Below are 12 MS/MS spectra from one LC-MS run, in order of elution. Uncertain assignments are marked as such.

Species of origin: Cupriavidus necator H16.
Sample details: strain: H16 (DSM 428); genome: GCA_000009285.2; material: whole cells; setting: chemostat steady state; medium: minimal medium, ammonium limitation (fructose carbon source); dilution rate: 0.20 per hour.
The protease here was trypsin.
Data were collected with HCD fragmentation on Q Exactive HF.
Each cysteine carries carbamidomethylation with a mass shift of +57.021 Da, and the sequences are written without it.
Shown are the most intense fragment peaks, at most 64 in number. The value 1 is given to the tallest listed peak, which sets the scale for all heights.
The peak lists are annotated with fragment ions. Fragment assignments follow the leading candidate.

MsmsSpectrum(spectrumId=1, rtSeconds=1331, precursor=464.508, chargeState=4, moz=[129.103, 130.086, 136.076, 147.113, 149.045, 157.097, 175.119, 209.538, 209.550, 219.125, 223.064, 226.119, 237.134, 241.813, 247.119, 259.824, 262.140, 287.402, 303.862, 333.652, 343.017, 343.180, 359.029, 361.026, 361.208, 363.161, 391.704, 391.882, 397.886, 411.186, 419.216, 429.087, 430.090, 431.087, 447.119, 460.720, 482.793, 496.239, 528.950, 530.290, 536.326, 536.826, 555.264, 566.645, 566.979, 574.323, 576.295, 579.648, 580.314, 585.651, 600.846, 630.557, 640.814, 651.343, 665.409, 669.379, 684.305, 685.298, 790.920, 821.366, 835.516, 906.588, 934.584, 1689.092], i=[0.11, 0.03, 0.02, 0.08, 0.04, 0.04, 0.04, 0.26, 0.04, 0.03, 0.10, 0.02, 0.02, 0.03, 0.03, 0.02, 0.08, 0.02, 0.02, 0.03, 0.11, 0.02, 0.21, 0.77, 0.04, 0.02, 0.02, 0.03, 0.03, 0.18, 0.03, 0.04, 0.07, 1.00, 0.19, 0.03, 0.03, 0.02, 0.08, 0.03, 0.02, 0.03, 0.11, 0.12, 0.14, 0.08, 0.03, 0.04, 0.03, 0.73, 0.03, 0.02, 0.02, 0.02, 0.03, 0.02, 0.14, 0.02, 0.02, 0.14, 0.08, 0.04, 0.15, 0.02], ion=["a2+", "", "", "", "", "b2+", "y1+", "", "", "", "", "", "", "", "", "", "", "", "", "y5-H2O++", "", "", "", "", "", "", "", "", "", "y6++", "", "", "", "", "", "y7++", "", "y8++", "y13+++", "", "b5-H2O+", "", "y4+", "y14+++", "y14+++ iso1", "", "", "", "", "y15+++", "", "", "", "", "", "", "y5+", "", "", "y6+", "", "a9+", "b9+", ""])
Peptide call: VGLQRPLVAVHEHNER with an M+1 precursor (prob. 0.99)

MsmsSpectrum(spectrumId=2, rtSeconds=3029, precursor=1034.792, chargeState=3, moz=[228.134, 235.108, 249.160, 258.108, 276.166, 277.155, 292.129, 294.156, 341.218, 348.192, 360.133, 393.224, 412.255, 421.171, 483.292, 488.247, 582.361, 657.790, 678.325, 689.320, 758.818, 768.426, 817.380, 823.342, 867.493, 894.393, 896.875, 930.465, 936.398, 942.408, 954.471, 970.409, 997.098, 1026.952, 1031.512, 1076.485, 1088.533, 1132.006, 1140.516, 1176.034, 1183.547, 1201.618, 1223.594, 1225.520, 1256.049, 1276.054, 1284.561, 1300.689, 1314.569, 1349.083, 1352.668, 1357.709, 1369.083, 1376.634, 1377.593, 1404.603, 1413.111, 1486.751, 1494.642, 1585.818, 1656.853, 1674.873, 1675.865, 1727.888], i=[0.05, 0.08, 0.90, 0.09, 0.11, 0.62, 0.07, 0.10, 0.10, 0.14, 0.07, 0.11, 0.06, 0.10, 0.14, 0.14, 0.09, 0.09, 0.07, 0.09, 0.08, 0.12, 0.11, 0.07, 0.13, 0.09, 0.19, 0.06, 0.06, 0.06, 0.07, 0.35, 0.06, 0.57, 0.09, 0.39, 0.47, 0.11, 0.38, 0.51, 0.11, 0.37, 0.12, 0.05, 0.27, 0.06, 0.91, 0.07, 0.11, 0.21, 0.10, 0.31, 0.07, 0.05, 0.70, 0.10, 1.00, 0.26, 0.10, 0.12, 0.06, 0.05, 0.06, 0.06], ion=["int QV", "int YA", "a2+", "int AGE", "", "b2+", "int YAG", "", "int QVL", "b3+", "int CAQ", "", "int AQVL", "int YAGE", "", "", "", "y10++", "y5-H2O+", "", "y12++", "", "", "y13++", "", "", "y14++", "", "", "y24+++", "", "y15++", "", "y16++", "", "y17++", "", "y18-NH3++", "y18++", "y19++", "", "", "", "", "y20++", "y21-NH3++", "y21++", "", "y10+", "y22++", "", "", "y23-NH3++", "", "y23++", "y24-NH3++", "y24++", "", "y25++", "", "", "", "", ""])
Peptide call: IYAGEGCAQVLFFESDEVCETSYRDR with an M+1 precursor (prob. 0.99)

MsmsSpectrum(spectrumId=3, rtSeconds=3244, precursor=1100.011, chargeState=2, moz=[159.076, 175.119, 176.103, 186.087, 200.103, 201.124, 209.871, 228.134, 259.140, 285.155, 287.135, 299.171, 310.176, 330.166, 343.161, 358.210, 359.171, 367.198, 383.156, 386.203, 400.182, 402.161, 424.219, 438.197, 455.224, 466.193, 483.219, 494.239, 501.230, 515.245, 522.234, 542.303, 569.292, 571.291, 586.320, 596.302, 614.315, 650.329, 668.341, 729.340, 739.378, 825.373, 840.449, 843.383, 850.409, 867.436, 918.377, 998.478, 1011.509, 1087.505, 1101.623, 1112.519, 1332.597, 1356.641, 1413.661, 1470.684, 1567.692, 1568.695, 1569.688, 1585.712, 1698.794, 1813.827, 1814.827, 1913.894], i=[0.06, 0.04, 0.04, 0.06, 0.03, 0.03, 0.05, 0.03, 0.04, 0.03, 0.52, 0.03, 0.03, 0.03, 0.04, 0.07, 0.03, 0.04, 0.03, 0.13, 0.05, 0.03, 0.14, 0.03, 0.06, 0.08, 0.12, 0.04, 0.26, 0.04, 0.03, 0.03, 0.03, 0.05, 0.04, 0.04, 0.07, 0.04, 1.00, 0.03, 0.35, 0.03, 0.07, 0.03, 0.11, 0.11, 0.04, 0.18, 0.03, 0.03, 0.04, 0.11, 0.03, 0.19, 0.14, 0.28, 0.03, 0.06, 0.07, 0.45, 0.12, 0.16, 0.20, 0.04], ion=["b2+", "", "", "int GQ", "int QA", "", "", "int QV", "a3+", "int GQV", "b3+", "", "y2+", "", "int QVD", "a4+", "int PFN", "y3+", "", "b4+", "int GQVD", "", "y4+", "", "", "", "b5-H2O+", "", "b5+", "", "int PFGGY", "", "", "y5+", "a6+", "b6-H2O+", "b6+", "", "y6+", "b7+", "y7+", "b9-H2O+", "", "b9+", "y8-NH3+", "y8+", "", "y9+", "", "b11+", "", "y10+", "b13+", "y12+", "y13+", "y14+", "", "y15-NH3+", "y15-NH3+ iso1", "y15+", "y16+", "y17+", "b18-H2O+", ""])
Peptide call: TGQVDIN[Deamidated]GGPFNMQAPFGGYK (prob. 0.99)

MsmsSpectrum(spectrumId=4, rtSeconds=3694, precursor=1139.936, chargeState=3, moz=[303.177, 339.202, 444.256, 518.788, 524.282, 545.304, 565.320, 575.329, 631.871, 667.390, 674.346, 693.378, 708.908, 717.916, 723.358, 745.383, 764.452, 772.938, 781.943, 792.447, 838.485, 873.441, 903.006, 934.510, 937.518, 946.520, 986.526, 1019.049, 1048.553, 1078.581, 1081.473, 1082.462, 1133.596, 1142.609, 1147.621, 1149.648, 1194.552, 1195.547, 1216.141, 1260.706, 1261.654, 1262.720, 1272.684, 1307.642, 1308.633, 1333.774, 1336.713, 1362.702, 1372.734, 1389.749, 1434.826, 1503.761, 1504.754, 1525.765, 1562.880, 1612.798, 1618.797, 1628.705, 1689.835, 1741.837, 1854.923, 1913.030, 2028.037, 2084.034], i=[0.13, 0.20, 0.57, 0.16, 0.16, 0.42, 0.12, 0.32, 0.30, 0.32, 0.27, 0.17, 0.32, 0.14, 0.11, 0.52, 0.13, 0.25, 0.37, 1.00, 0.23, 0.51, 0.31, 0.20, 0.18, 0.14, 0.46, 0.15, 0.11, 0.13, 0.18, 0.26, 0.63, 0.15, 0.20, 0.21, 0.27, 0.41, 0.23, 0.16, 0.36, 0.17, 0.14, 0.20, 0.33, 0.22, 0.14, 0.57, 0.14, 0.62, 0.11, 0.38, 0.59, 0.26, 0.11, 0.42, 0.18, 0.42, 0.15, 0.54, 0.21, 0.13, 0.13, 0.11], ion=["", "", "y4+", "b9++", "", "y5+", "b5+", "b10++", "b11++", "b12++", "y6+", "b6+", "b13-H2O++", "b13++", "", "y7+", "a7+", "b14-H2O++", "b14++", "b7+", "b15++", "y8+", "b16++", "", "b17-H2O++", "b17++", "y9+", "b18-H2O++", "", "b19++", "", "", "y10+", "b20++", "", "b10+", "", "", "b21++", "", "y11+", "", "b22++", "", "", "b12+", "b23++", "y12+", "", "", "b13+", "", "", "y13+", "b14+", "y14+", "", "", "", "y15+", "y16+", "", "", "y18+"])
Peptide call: RATVHQVPFLLATQIESYTQFLQAETPTAR with an M+1 precursor (prob. 0.99)

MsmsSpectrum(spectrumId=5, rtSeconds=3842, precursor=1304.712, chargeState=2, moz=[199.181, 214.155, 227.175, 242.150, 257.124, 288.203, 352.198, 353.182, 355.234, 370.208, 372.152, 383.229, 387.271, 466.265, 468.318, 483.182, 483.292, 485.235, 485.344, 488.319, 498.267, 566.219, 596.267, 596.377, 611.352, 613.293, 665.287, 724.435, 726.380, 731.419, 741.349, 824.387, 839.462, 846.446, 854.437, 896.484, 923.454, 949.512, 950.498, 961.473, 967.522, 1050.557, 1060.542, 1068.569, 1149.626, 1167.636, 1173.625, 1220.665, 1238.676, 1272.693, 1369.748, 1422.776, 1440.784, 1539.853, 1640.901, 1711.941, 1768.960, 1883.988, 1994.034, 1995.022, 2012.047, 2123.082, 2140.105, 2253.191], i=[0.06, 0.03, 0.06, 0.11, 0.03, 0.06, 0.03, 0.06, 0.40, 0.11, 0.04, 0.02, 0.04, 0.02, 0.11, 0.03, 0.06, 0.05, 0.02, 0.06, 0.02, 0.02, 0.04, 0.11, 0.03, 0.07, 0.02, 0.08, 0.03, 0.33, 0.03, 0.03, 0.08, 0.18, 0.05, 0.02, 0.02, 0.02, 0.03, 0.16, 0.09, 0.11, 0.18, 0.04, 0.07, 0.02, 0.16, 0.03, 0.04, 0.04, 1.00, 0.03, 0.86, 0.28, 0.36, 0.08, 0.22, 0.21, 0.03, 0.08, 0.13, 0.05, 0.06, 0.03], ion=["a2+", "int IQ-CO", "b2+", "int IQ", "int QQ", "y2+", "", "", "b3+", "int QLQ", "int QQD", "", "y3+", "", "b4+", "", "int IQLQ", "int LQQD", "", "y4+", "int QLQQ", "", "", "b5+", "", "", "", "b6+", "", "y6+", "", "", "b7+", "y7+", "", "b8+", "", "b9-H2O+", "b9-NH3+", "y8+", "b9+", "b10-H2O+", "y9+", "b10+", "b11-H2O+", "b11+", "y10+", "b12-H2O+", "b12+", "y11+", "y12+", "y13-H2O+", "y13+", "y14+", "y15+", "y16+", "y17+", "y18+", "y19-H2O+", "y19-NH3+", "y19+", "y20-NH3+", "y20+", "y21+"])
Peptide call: IIQLQQDGATVAPVIVDDGWTVLR with an M+1 precursor (prob. 0.99)

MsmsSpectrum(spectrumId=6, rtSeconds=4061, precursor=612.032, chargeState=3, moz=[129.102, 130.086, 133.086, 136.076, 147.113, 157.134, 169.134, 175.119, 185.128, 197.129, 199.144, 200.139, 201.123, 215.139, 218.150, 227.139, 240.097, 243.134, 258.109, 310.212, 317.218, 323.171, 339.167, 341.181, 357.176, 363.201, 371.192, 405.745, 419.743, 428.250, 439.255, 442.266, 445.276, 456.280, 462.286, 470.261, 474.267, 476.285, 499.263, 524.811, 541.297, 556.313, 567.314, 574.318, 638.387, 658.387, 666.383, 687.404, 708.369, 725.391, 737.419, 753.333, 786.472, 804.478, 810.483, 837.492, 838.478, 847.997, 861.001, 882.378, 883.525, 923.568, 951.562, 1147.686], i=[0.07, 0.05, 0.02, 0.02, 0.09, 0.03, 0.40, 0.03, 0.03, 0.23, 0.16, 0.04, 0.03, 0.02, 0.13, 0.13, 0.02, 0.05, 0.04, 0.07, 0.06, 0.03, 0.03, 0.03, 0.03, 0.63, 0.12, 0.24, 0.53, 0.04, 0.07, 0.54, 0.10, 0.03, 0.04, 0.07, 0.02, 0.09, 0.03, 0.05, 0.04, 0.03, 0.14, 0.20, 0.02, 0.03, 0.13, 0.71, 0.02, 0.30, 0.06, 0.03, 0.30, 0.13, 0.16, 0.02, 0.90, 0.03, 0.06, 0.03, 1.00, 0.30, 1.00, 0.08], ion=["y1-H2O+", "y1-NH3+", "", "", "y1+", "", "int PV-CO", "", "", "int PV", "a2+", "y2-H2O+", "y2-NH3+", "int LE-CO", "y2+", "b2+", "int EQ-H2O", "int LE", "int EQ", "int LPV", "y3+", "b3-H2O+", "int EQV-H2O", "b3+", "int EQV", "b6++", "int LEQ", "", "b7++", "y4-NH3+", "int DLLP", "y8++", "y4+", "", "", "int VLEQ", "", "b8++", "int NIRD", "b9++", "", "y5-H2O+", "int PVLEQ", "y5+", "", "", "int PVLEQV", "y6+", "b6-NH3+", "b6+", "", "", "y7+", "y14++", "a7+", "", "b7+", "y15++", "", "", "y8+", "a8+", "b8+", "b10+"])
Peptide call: [Delta:H(2)C(2)]-ISNIRDLLPVLEQVAK (prob. 0.75); or something unlisted (prob. 0.25)

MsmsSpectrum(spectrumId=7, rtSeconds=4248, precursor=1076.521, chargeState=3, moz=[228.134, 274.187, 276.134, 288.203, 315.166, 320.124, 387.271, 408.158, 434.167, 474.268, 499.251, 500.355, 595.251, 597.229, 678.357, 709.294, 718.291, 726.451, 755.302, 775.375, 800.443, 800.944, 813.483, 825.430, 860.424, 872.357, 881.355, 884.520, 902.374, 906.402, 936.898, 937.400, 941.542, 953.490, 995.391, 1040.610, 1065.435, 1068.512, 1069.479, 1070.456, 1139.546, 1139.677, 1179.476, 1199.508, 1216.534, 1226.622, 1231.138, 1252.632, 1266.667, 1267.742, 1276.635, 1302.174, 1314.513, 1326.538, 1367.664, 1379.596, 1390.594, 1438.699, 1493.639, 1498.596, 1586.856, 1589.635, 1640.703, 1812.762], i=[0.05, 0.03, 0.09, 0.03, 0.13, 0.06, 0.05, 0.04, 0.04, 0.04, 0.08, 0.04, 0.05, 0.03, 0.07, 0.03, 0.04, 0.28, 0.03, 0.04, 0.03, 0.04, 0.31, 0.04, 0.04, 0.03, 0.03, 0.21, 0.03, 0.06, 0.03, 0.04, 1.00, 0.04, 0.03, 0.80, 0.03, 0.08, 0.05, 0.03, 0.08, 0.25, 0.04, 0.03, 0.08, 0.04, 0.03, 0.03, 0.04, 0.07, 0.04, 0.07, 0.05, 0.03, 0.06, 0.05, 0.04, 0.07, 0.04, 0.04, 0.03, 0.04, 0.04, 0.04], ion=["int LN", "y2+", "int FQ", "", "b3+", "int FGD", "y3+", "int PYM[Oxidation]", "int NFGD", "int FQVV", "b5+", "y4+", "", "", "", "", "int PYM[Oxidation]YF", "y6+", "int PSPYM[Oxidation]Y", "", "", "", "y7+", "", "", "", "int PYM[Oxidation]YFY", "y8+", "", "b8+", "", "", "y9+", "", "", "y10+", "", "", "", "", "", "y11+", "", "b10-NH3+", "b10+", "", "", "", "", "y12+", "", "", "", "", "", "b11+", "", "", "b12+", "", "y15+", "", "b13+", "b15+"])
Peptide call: SLNPSPYM[Oxidation]YFYNFGDFQVVGASPEILVR with an M+1 precursor (prob. 0.98)

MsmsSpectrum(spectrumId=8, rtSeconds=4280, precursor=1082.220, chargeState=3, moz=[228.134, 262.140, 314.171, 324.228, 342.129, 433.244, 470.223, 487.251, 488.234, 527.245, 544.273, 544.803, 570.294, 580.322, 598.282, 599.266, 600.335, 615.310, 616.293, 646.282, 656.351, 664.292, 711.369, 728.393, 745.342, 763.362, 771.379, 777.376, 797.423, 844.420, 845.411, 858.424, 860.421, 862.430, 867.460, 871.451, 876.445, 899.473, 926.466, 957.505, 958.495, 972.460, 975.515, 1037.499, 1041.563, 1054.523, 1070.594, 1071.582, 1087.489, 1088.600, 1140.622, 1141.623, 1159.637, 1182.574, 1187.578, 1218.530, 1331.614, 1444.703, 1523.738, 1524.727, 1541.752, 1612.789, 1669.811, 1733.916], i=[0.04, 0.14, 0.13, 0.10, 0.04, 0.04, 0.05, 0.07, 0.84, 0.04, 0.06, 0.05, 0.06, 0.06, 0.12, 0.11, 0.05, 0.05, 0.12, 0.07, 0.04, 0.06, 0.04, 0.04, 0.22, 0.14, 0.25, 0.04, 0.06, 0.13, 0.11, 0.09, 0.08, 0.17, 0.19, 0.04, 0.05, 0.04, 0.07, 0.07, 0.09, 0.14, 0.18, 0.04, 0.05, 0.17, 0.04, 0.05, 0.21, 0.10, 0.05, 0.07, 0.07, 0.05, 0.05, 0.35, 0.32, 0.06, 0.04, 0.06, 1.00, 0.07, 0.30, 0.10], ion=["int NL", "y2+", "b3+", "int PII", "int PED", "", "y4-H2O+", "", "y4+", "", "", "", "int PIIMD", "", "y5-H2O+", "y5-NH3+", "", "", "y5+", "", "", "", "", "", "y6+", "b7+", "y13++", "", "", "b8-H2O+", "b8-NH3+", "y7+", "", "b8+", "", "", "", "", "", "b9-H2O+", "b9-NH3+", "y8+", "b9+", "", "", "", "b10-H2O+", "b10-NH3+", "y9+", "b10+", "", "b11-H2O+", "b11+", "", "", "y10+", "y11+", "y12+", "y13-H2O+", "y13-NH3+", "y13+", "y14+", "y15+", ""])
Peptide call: VVDFSNTVIIATSNLGAPIIMDNLEQPEDK with an M+1 precursor (prob. 0.99)

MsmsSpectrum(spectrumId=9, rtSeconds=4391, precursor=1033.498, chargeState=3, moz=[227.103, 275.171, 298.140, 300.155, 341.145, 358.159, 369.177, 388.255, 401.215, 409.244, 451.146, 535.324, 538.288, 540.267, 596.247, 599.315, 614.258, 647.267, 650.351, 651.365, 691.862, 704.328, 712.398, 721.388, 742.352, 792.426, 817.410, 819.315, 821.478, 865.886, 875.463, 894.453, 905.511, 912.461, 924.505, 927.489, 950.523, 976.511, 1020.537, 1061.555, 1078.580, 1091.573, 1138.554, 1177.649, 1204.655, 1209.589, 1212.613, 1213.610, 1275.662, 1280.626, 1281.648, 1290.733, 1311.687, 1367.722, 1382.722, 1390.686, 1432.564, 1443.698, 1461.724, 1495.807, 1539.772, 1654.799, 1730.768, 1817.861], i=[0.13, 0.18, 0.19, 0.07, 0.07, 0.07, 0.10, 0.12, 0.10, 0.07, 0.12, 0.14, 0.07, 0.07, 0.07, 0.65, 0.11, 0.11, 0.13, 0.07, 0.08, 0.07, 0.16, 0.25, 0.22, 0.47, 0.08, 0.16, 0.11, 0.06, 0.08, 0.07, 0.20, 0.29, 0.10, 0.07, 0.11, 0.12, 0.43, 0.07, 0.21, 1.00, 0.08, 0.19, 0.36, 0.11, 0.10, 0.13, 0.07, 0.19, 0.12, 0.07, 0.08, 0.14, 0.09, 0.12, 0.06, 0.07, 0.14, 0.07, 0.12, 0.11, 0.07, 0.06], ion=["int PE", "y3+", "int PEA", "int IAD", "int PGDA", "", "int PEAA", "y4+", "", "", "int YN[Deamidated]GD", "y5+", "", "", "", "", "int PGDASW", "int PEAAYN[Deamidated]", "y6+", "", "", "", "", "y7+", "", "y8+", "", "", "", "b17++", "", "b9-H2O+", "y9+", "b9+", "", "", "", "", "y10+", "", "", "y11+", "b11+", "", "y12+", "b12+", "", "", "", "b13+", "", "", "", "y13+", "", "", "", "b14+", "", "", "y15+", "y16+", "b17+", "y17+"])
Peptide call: GLKPGDASWPEAAYN[Deamidated]GDYIADIAADFLAGK with an M+1 precursor (prob. 0.90)

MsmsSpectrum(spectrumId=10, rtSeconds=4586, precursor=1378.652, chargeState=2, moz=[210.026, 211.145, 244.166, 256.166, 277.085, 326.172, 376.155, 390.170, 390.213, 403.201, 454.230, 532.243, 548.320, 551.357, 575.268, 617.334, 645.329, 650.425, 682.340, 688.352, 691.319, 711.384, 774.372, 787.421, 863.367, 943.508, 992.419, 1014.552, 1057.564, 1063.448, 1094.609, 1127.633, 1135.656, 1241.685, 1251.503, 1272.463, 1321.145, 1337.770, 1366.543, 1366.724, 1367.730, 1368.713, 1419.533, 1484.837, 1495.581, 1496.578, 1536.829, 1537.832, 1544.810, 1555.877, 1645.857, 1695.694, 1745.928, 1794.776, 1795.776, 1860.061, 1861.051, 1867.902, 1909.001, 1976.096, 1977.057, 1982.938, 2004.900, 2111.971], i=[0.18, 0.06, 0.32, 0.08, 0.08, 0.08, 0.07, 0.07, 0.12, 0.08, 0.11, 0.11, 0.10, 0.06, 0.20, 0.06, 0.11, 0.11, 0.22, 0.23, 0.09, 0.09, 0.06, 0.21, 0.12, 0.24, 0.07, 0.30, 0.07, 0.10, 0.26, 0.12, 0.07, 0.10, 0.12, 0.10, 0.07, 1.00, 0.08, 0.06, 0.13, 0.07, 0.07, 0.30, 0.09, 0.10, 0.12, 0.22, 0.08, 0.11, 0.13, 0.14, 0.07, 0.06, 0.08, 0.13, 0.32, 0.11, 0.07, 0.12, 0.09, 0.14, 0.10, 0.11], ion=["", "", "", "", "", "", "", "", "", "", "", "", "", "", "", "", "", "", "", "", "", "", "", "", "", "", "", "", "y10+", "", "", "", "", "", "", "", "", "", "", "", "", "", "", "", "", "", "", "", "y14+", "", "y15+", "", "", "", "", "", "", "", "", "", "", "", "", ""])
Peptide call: DPPFDM[Oxidation]EYVTSTWLLELAEAQGAR with an M+1 precursor (prob. 0.60); or something unlisted (prob. 0.40)

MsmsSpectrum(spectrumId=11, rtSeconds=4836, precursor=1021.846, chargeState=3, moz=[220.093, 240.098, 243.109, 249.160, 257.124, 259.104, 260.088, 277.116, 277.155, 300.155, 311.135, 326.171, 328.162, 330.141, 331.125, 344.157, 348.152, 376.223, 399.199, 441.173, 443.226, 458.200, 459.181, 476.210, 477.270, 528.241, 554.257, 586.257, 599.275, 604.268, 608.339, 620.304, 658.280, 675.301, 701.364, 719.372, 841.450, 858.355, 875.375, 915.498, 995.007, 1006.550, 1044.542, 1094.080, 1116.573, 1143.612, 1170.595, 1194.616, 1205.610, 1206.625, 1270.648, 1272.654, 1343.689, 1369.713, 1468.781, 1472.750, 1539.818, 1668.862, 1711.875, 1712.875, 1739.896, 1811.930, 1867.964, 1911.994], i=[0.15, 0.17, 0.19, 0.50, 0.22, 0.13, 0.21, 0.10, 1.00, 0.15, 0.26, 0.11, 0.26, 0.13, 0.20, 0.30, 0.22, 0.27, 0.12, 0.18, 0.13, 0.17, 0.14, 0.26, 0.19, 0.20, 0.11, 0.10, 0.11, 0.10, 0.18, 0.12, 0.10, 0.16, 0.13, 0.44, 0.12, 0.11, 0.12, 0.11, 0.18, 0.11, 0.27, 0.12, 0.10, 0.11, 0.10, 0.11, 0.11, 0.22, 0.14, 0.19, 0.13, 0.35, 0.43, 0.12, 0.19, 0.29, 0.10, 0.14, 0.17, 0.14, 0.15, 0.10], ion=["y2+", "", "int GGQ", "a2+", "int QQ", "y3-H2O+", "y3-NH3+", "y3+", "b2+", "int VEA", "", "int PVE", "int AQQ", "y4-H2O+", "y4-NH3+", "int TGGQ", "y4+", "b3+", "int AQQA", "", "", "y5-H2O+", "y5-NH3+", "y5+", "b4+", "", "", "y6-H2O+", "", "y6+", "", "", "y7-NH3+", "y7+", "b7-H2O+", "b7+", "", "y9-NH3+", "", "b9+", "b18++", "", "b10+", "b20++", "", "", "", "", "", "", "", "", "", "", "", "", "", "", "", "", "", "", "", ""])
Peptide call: YLVTGGQPVEAFEQAIREVVAEAQQAGNS with an M+2 precursor (prob. 0.99)

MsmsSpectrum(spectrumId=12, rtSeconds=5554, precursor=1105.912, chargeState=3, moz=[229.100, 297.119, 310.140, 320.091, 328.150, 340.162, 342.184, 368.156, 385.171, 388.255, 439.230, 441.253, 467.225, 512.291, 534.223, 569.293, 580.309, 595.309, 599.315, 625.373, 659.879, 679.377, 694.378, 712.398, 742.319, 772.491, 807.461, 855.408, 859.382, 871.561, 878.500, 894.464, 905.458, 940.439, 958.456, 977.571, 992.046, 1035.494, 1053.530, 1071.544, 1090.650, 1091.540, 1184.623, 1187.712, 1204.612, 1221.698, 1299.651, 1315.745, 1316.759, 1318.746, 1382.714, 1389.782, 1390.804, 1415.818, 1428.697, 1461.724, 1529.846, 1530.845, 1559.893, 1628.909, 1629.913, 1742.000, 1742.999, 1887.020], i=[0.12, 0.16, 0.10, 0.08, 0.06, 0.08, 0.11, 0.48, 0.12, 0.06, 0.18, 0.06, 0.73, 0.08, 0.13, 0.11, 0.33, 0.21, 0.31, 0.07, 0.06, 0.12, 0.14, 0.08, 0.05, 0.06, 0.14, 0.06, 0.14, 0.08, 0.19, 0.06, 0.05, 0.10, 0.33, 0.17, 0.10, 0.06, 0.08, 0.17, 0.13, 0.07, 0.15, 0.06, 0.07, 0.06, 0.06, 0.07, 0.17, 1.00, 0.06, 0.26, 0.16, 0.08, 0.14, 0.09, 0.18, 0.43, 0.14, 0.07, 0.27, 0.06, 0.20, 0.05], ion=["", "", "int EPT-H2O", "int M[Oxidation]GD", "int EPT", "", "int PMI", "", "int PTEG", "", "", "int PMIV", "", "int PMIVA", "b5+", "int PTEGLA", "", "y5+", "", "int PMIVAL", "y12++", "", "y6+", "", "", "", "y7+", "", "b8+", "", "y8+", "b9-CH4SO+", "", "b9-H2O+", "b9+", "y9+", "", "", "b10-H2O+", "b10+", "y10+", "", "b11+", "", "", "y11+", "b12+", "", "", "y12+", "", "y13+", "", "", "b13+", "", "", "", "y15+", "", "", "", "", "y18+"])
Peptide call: TLM[Oxidation]GDPDLVLIDEPTEGLAPMIVALVGDYLK with an M+1 precursor (prob. 0.99)